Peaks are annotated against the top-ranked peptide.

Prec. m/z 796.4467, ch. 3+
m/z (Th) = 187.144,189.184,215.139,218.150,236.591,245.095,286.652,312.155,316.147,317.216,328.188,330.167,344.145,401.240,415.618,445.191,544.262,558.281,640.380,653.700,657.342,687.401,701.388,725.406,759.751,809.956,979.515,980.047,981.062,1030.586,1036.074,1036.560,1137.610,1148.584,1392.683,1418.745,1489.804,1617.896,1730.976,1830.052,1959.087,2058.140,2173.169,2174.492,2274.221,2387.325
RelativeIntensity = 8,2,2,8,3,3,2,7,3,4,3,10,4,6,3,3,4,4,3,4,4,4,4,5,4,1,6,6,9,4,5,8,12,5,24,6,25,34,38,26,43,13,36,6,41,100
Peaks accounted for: 218.150 y2 +AK, 317.216 y3 +V, 1418.745 y12, 1489.804 y13 +A, 1617.896 y14 +K, 1730.976 y15 +L, 1830.052 y16 +V, 1959.087 y17 +E, 980.047 y17++, 2058.140 y18 +V, 2173.169 y19 +D, 2274.221 y20 +T, 1137.610 y20++, 215.139 b2 +IT, 330.167 b3 +D, 558.281 b5 +VE, 657.342 b6 +V, 979.515 b17++, 1036.074 b18++ +L, 312.155 b3-H2O, 187.144 a2, 2387.325 precursor, 328.188 internal-VEV, 344.145 internal-DVE, 445.191 internal-TDVE
Candidate: ITDVEVLKAQFEEERVALVAK 99%
Modifications: none; Molecular formula: C107H179N27O34; Theoretical neutral mass: 2386.3108 Da; Precursor mass error: +3.1 ppm; Intensity explained: 81%; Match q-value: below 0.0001; Precursor neutral mass: 2386.318 Da; Order not fixed by the main ion series: Q10-A17, A20-K21

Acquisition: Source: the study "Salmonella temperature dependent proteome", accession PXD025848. Biological source: Salmonella enterica subsp. enterica serovar Typhimurium str. 14028S. Protein cleavage by trypsin. Analysis was carried out on Q Exactive.